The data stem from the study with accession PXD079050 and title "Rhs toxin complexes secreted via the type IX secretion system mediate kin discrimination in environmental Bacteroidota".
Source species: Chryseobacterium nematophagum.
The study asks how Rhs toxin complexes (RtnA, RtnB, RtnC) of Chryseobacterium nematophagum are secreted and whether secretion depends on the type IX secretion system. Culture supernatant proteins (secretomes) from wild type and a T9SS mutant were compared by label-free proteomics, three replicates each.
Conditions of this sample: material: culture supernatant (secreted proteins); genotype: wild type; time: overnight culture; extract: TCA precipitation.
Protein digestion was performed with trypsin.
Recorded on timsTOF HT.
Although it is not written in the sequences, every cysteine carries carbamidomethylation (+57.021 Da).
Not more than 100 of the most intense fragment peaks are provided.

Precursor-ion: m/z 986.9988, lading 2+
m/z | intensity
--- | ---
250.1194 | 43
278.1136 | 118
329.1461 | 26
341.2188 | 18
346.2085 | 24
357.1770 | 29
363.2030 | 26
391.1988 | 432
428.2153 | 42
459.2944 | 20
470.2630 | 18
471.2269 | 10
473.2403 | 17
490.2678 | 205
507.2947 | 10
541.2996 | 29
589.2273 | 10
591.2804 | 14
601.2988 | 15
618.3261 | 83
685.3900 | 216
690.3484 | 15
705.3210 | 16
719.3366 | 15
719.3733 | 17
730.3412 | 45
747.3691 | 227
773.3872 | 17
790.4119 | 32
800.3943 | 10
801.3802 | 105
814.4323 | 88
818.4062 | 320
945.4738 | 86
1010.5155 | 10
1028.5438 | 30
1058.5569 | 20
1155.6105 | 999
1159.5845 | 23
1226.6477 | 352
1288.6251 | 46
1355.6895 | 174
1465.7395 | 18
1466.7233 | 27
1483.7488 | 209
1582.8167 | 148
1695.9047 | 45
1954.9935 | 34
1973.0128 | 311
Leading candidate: NYIVQEAPIMEPELQAK
ID confidence: 99%
Other possibilities: none found
Mods: none
Formula: C88H141N21O28S
Monoisotopic mass: 1971.9976 Da
Bonds covered: 12 of 16
Identified fragments: 1155.6105 (y10), 391.1988 (b3), 1226.6477 (y11), 818.4062 (b7), 1973.0128 (p), 747.3691 (b6), 685.3900 (y6), 1483.7488 (y13), 490.2678 (b4), 1355.6895 (y12), 1582.8167 (y14), 278.1136 (b2), 801.3802 (b7-NH3), 814.4323 (y7), 945.4738 (y8), 618.3261 (b5), 1288.6251 (b11), 1695.9047 (y15), 730.3412 (b6-NH3), 250.1194 (a2), 428.2153 (int(VQEA)), 790.4119 (a7), 1028.5438 (b9), 357.1770 (int(VQE)), 1466.7233 (y13-NH3), 363.2030 (a3), 329.1461 (int(QEA)), 346.2085 (y3), 1159.5845 (b10), 459.2944 (y4), 1058.5569 (y9), 341.2188 (int(IVQ)), 470.2630 (int(IVQE)), 1465.7395 (y13-H2O), 719.3733 (a6), 473.2403 (y8^2), 601.2988 (b5-NH3), 800.3943 (b7-H2O), 471.2269 (int(PIME))